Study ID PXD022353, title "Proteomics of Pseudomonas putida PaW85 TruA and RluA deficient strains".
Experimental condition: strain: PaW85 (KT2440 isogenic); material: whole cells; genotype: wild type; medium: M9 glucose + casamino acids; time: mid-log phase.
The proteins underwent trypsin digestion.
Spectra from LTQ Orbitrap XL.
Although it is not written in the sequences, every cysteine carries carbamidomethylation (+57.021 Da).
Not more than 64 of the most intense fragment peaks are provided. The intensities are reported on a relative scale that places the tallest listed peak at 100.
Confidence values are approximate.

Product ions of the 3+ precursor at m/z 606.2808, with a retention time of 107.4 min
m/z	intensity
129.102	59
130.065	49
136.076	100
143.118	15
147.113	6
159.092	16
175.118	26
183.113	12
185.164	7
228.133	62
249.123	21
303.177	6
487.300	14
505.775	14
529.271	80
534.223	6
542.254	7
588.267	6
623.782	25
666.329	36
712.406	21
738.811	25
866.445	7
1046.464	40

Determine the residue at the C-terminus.
Arginine, written R.

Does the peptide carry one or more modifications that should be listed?
No, none.

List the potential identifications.
AGVLDDYGCSIHPEQR - 0.99

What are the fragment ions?
- Imm-Y, 136.076
- y1, 175.118
- b3, 228.133
- y2, 303.177
- y4, 529.271
- y9 2+, 542.254
- y10 2+, 623.782
- y5, 666.329
- y12 2+, 738.811
- y7, 866.445

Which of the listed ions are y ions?
y1, y2, y4, y5, y7, y9, y10 and y12.

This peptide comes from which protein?
Transcriptional regulator, AraC family (PP_3526, Q88H39), residues 141 to 156.

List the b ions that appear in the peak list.
b3.

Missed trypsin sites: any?
No missed sites.